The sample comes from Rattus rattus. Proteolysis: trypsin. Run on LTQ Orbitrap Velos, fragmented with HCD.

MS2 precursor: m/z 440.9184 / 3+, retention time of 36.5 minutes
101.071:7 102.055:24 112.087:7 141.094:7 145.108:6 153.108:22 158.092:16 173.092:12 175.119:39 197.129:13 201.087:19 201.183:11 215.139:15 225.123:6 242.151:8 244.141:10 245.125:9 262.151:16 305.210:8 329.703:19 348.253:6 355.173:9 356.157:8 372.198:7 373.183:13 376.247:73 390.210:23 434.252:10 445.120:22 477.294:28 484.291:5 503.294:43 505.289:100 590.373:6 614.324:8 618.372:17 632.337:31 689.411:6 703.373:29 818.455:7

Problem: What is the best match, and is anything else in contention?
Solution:
  [+304.2054]-AEIAEIQSR: 99%

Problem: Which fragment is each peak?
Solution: imm. Q (101.071); imm. E (102.055); imm. R-17 (112.087); y1-17 (158.092); AE-28 internal (173.092); y1 (175.119); AE internal (201.087); IQ internal (242.151); y2-18 (244.141); y2-17 (245.125); y2 (262.151); whole tag (305.210); a1 (348.253); y3-18 (372.198); y3-17 (373.183); b1 (376.247); y3 (390.210); a2 (477.294); y4 (503.294); b2 (505.289); y5-18 (614.324); b3 (618.372); y5 (632.337); b4 (689.411); y6 (703.373); b5 (818.455)

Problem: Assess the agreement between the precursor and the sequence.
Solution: Theory gives m/z 440.9190; the error is then -1.4 ppm.

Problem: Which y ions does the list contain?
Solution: y1, y2, y3, y4, y5 and y6.

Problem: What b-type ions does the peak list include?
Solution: b1, b2, b3, b4 and b5.